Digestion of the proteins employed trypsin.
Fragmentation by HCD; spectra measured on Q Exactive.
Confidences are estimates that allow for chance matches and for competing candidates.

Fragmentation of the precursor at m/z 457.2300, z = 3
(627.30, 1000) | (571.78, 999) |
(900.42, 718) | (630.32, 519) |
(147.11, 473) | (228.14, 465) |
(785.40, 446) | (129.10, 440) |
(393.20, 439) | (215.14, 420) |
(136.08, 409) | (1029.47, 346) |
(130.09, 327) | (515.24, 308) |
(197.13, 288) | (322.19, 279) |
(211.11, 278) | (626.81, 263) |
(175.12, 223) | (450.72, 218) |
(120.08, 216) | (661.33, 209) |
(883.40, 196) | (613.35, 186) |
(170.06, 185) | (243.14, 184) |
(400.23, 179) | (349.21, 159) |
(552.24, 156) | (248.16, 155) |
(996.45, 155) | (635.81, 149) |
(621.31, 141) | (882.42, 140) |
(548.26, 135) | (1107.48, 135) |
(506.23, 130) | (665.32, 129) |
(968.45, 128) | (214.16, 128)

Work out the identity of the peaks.
147.11 [y1+ +K]; 613.35 [y4+ +RFY]; 785.40 [y6+ +GD]; 393.20 [y6++]; 900.42 [y7+ +D]; 450.72 [y7++]; 1029.47 [y8+ +E]; 515.24 [y8++]; 571.78 [y9++ +L]; 635.81 [y10++ +Q]; 228.14 [b2+ +VQ]; 129.10 [y1-H2O+]; 130.09 [y1-NH3+]; 882.42 [y7-H2O+]; 883.40 [y7-NH3+]; 506.23 [y8-H2O++]; 626.81 [y10-H2O++]; 627.30 [y10-NH3++]; 211.11 [b2-NH3+]; 215.14 [internal LE-CO]; 243.14 [internal LE]; 120.08 [imm. F]; 136.08 [imm. Y]

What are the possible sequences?
VQLEDGDRFYK (prob. 99%)